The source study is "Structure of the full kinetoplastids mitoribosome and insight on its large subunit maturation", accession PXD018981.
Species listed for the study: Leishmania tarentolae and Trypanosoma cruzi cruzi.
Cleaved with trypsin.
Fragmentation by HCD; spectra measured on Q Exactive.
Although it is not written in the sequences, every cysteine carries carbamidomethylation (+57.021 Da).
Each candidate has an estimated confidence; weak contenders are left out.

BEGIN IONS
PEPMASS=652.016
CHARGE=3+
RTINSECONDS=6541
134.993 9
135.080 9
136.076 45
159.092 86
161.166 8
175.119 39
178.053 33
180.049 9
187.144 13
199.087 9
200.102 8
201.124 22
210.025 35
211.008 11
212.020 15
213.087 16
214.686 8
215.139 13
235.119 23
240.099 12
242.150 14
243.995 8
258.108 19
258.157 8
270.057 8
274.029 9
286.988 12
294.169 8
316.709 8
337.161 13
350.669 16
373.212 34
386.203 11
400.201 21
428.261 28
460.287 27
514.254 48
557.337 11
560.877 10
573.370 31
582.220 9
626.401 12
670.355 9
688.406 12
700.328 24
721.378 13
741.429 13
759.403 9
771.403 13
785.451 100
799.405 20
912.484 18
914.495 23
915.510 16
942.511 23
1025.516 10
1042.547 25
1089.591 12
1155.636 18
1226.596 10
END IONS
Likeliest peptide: YRGHWVLQEPDIAITR [99%]
Calculated monoisotopic mass: 1953.0221 Da
Backbone bonds with an ion: 10 of 15
Source protein: Uncharacterized protein (LtaPh_3007100, A0A640KT46)
Position in protein: 252-267
Order not fixed by the main ion series: Y1-H4, A13-T15
Fragment annotation: {"imm. Y": 136.076, "imm. W": 159.092, "y1": 175.119, "int. IT-CO": 187.144, "int. PD": 213.087, "int. IT": 215.139, "int. QE-H2O": 240.099, "int. LQ": 242.150, "int. QE": 258.108, "y2-H2O": 258.157, "b5++": 350.669, "b6++": 400.201, "y4": 460.287, "b4": 514.254, "y5": 573.370, "y6": 688.406, "b5": 700.328, "a6": 771.403, "y7": 785.451, "b6": 799.405, "b7": 912.484, "y8": 914.495, "y9-NH3": 1025.516, "y9": 1042.547, "y10": 1155.636}